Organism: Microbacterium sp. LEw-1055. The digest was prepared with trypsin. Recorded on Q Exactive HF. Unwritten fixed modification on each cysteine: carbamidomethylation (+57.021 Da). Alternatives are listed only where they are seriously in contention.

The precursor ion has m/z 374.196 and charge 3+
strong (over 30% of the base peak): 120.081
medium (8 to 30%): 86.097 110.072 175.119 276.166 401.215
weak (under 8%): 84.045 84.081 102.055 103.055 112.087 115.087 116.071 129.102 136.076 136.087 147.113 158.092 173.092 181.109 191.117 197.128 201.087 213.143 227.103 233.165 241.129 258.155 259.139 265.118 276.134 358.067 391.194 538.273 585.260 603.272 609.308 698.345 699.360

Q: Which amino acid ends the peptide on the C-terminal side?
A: Arginine, symbol R.

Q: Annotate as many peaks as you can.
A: 86.097: immonium L/I; 112.087: immonium R-NH3; 120.081: immonium F; 158.092: y1-NH3; 175.119: y1; 233.165: a2; 258.155: y2-H2O; 259.139: y2-NH3; 276.166: y2; 391.194: y3; 585.260: y5-H2O; 603.272: y5

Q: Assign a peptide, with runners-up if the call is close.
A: FITRPDDTR - very high, 98%